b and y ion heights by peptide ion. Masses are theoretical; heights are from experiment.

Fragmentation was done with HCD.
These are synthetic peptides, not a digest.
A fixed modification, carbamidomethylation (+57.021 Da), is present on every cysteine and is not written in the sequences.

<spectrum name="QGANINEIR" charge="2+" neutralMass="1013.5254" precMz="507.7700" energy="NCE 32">
<peak_mz>886.474 840.421 829.453 758.416 727.337 644.373 531.289 484.251 417.246 415.230 379.711 371.167 322.690 288.203 257.124 186.087 175.119</peak_mz>
<relInt>2368 125 2524 3198 41 3674 10000 63 2418 82 98 156 91 5708 930 2267 3425</relInt>
<ion>"y8" "b8" "y7" "y6" "b7" "y5" "y4" "b5" "y3" "y7++" "y6++" "b4" "y5++" "y2" "b3" "b2" "y1"</ion>
</spectrum>

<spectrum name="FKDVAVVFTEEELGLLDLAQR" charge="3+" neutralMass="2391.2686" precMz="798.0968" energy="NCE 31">
<peak_mz>1394.684 1127.642 1007.556 998.599 906.508 885.515 828.494 759.440 715.410 660.372 602.326 487.299 374.215 303.178 175.119</peak_mz>
<relInt>728 833 740 1973 1058 10000 2195 1971 5308 2637 5044 2700 1968 1089 1375</relInt>
<ion>"b12" "y10" "b9" "y9" "b8" "y8" "y7" "b7" "y6" "b6" "y5" "y4" "y3" "y2" "y1"</ion>
</spectrum>

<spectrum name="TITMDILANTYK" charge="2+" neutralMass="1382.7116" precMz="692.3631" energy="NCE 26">
<peak_mz>1169.587 1068.539 937.499 822.472 788.422 709.388 675.338 641.839 596.304 585.297 562.254 525.267 447.227 411.224 355.198 316.187 310.176 215.139 147.113</peak_mz>
<relInt>10000 3286 5479 3203 1310 4663 2034 528 4443 1327 1567 2032 394 887 467 3210 887 9575 2917</relInt>
<ion>"y10" "y9" "y8" "y7" "b7" "y6" "b6" "y11++" "y5" "y10++" "b5" "y4" "b4" "y3" "y6++" "b3" "y2" "b2" "y1"</ion>
</spectrum>

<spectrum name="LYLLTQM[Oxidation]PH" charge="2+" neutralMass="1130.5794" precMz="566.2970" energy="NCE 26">
<peak_mz>1018.503 879.464 855.439 742.355 732.429 629.271 604.370 528.224 509.755 503.323 428.223 400.165 390.239 371.681 315.139 277.155 253.130 156.077</peak_mz>
<relInt>721 124 8521 6880 88 7832 211 1404 783 577 1605 845 5122 324 267 10000 1919 410</relInt>
<ion>"y8" "b7" "y7" "y6" "b6" "y5" "b5" "y4" "y8++" "b4" "y7++" "y3" "b3" "y6++" "y5++" "b2" "y2" "y1"</ion>
</spectrum>

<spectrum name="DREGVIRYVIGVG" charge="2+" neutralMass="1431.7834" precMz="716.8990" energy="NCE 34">
<peak_mz>1161.663 1032.620 975.599 876.530 826.453 763.446 679.383 670.352 659.385 629.849 607.345 601.338 557.268 544.796 495.262 458.199 413.730 401.178 345.213 335.680 272.135 232.129 175.108</peak_mz>
<relInt>742 724 79 278 84 216 843 261 10000 823 89 407 384 484 232 56 725 333 237 37 589 238 537</relInt>
<ion>"y11" "y10" "y9" "y8" "b7" "y7" "b12++" "b6" "y12++" "b11++" "y6" "b10++" "b5" "b9++" "b8++" "b4" "b7++" "b3" "y4" "b6++" "b2" "y3" "y2"</ion>
</spectrum>

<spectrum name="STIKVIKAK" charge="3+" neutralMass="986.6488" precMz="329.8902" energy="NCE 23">
<peak_mz>686.492 642.419 558.397 529.334 459.329 450.816 400.292 346.245 343.750 302.171 279.702 230.168 218.150 215.637 189.087 147.113</peak_mz>
<relInt>3936 226 8096 1974 3408 6089 10000 3169 5293 340 632 346 2012 146 3381 3298</relInt>
<ion>"y6" "b6" "y5" "b5" "y4" "y8++" "y7++" "y3" "y6++" "b3" "y5++" "y4++" "y2" "b4++" "b2" "y1"</ion>
</spectrum>

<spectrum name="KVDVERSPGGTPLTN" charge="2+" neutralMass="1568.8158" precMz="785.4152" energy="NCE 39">
<peak_mz>1441.728 1342.660 1336.722 1227.633 1128.564 1126.585 1025.537 999.522 968.516 814.442 756.389 727.410 668.865 612.323 571.309 563.796 513.272 444.245 442.266 407.725 347.193 343.198 234.108 228.171 133.061</peak_mz>
<relInt>299 621 715 751 665 3518 1783 768 897 1741 2096 1864 877 1559 362 2384 842 3980 628 291 575 1648 10000 1270 5959</relInt>
<ion>"y14" "y13" "b13" "y12" "y11" "b11" "b10" "y10" "b9" "b7" "y8" "b6" "b13++" "b12++" "b5" "b11++" "b10++" "y4" "b4" "b7++" "y3" "b3" "y2" "b2" "y1"</ion>
</spectrum>

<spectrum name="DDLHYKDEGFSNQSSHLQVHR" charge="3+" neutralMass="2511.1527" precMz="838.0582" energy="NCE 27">
<peak_mz>1723.719 1421.597 1292.645 1220.522 1205.613 1169.528 1100.998 1091.570 1085.015 1051.464 1016.485 987.435 963.512 934.954 930.893 887.389 876.480 870.906 818.847 813.393 789.448 775.331 772.362 748.871 711.302 652.389 646.826 644.267 603.310 546.289 539.305 482.260 481.204 438.744 411.246 395.228 312.178 231.061 175.119</peak_mz>
<relInt>422 323 597 412 573 1234 817 1172 1218 1141 10000 1114 3606 7051 1192 885 2988 4182 486 1986 1973 1376 1234 2068 639 3123 1816 2476 511 471 3406 753 5322 586 1545 1598 2047 424 3823</relInt>
<ion>"b15" "b12" "y11" "b10" "y10" "b20++" "b19++" "y9" "y18++" "b18++" "y17++" "b17++" "y8" "y16++" "b16++" "b7" "y7" "y15++" "b14++" "y14++" "y6" "b13++" "b6" "y13++" "b12++" "y5" "y11++" "b5" "y10++" "y9++" "y4" "y8++" "b4" "y7++" "y3" "y6++" "y2" "b2" "y1"</ion>
</spectrum>